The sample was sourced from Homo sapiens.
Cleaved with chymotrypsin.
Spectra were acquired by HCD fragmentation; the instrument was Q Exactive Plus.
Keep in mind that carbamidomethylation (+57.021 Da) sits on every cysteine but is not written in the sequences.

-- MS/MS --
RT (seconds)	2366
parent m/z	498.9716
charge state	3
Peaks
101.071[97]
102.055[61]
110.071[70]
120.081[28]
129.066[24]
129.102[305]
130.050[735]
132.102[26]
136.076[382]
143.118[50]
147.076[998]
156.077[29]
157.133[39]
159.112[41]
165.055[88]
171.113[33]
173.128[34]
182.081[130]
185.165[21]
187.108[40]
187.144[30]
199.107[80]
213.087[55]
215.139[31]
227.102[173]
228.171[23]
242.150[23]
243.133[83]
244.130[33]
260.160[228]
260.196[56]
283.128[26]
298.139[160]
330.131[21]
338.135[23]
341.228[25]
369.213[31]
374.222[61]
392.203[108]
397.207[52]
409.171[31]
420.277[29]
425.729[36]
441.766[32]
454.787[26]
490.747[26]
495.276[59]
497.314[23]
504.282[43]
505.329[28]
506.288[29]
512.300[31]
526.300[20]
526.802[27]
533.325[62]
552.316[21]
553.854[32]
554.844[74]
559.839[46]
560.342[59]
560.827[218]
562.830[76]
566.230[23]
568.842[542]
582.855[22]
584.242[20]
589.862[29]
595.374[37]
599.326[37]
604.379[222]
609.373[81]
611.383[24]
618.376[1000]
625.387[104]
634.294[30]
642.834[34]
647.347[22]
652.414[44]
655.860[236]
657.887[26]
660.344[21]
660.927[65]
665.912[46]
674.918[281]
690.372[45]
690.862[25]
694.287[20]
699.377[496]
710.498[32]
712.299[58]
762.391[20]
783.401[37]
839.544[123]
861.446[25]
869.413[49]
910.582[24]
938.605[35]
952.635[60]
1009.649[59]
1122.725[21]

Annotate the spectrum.
101.07: imm(Q), 102.06: imm(E), 129.07: y1-H2O+, 130.05: y1-NH3+, 143.12: int AV-CO, 147.08: y1+, 157.13: a2+, 171.11: int AV, 199.11: int EP-CO, 227.10: int EP, 242.15: y2-H2O+, 243.13: y2-NH3+, 260.16: y2+, 298.14: int PEA, 341.23: b3+, 397.21: int PEAV, 420.28: b7++, 533.33: b9++, 559.84: b10-H2O++, 560.34: b10-H2O++ isotope, 568.84: b10++, 609.37: b11-H2O++, 618.38: b11++, 665.91: b12-H2O++, 674.92: b12++, 710.50: b6+, 839.54: b7+

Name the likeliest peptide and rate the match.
{"AIRKKIEPEAVLQ": "99%"}

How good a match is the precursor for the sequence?
Against the calculated m/z of 498.9716, the error is 0.0 ppm.

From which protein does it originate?
Band 4.1-like protein 1 (EPB41L1, Q9H4G0), residues 706 to 718.